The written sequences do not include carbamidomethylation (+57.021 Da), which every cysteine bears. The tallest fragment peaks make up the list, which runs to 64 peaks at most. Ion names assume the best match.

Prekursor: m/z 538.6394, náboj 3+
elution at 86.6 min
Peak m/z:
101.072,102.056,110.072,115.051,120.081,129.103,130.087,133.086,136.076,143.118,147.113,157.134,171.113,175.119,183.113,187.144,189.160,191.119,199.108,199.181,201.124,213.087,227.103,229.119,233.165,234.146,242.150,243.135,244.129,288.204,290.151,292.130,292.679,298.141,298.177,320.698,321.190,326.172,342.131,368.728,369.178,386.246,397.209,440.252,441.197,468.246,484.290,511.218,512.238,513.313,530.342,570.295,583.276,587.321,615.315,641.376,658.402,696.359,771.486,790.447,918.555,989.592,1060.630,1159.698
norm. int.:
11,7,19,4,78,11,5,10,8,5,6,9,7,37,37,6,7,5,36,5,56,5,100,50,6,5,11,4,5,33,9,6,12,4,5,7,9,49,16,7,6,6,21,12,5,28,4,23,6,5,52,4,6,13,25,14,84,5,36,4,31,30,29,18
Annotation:
m/z 175.119: y1 +R
m/z 288.204: y2 +L
m/z 530.342: y3 +K[GG]
m/z 658.402: y4 +Q
m/z 771.486: y5 +L
m/z 386.246: y5^2
m/z 918.555: y6 +F
m/z 989.592: y7 +A
m/z 1060.630: y8 +A
m/z 1159.698: y9 +V
m/z 229.119: b2 +ID
m/z 326.172: b3 +P
m/z 696.359: b7
m/z 513.313: y3-NH3
m/z 641.376: y4-NH3
m/z 321.190: y4-NH3^2
m/z 201.124: a2
m/z 298.177: a3
m/z 143.118: internal-VA-CO
m/z 171.113: internal-VA
m/z 199.108: internal-PE-CO
m/z 213.087: internal-DP
m/z 227.103: internal-PE
m/z 242.150: internal-LQ
m/z 290.151: internal-AAF
m/z 342.131: internal-DPE
m/z 397.209: internal-PEVA
m/z 441.197: internal-DPEV
m/z 468.246: internal-PEVAA
m/z 484.290: internal-LQK[GG]
m/z 615.315: internal-PEVAAF
m/z 101.072: Q immonium
m/z 102.056: E immonium
m/z 120.081: F immonium
Match: IDPEVAAFLQK[GG]LR
How sure: 0.99
Other contenders: none
Mods: a diglycine remnant of ubiquitin on K11 | Chemical formula: C73H120N20O21 | Share of listed intensity explained: 78% | Bonds covered: 11 of 12 | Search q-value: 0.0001 | Protein match: Phosphomannomutase 1 (PMM1, Q92871) | Location: 31-43 | Taxon: Homo sapiens | Order not shown by the fragments: I1-D2

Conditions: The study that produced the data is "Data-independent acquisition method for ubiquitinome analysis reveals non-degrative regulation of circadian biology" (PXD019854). Species of origin: Homo sapiens. The sample: strain: U2OS; material: cells; treatment: MG132 (proteasome inhibitor); dose: 10 µM; time: 4 h; medium: DMEM with 10% fetal bovine serum; extract: diGly (K-ε-GG) antibody enrichment; fraction: pool P2. Enzyme used for proteolysis: trypsin. The spectra come from Q Exactive, and fragmentation was by HCD.